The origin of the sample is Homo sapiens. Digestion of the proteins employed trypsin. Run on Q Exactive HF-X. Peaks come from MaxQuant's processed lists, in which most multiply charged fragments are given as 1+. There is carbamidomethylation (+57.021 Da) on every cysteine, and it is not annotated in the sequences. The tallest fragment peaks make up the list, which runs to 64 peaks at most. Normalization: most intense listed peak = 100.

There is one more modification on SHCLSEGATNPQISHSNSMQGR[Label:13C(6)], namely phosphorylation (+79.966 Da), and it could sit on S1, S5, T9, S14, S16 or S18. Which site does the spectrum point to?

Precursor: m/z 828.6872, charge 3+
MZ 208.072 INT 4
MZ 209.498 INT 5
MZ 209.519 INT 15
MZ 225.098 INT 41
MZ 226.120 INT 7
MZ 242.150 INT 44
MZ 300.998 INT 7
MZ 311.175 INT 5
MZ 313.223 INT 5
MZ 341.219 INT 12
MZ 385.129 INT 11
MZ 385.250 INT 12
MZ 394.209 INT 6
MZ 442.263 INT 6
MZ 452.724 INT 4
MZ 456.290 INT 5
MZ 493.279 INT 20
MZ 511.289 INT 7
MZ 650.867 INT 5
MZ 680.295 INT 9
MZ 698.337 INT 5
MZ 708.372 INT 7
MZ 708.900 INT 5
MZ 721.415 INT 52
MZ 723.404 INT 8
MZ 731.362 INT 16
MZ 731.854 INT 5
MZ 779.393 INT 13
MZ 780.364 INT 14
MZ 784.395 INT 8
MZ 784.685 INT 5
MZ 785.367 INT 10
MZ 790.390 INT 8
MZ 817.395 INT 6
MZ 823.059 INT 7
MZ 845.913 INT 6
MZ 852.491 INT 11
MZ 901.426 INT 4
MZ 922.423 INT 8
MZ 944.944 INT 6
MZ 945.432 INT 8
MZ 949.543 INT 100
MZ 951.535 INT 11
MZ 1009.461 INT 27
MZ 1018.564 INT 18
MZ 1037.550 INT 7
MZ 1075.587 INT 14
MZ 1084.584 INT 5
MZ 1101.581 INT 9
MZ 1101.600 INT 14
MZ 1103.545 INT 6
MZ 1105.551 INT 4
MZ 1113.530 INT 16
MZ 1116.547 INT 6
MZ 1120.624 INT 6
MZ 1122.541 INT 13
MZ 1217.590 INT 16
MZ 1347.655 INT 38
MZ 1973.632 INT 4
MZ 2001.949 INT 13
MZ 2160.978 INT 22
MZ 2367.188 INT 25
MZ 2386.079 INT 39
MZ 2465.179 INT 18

Ion(s) b2 at 225.098 and b3 at 385.129: match for S5, no match for S1. The site that agrees with y15(2+) at 817.395 and y16(2+) at 845.913 is S5 and not T9. y9 at 1009.461, y10 at 1122.541 and y12 at 1347.655 can be explained by S5 but not by S14. The residue carrying it is S5: SHCLS[Phospho]EGATNPQISHSNSMQGR[Label:13C(6)].

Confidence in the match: 98%
Ion assignments: 698.337 (y6) | 785.367 (y7) | 922.423 (y8) | 1009.461 (y9) | 1122.541 (y10) | 1347.655 (y12) | 817.395 (y15(2+)) | 845.913 (y16(2+)) | 225.098 (b2) | 385.129 (b3) | 901.426 (y17-H2O(2+)) | 944.944 (y18-H3PO4(2+)) | 2001.949 (y19-H3PO4)